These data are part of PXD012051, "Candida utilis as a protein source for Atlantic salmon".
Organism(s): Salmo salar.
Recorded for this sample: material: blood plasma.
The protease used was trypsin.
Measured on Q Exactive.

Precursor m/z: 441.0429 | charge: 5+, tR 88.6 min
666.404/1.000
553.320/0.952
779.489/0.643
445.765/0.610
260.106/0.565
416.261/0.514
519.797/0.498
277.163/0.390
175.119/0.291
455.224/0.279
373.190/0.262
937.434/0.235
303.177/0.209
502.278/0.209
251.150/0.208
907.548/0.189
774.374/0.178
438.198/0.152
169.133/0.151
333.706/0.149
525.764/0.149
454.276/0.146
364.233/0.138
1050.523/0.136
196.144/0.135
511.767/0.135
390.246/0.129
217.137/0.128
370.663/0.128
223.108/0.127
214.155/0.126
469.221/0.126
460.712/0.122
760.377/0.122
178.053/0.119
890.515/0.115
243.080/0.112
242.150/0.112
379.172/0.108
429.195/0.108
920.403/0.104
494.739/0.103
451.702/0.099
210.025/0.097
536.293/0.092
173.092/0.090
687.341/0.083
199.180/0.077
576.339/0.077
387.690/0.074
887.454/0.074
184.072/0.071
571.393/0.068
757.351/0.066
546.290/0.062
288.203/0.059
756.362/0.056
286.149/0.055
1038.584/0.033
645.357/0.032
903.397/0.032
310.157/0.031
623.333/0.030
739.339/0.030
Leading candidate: KKDSNNSYLIMQILHLQR
Estimated confidence: 99%
Also possible: none found
Molecular formula: C96H161N29O28S | Monoisotopic mass: 2200.1787 Da | Precursor error: -0.2 ppm | Matched intensity: 75% | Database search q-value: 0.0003 | Protein match: Leucine-rich repeat-containing protein DDB_G0290503 isoform X1 (LOC106569441, A0ABM3CUI0) | Protein positions: 699-716 | Organism: Salmo salar
Fragment assignments: 175.119 -> y1, 214.155 -> int. QI-CO, 242.150 -> int. QI, 251.150 -> int. LH, 260.106 -> int. MQ, 277.163 -> y4(2+), 286.149 -> y2-NH3, 303.177 -> y2, 333.706 -> y5(2+), 364.233 -> int. ILH, 373.190 -> int. IMQ, 387.690 -> b7(2+), 390.246 -> y6(2+), 416.261 -> y3, 445.765 -> y7-NH3(2+), 454.276 -> y7(2+), 460.712 -> b8-NH3(2+), 469.221 -> b8(2+), 519.797 -> y8(2+), 525.764 -> b9(2+), 536.293 -> y4-NH3, 553.320 -> y4, 576.339 -> y9(2+), 666.404 -> y5, 687.341 -> b6, 756.362 -> b7-H2O, 757.351 -> b7-NH3, 774.374 -> b7, 779.489 -> y6, 890.515 -> y7-NH3, 907.548 -> y7, 920.403 -> b8-NH3, 937.434 -> b8, 1038.584 -> y8, 1050.523 -> b9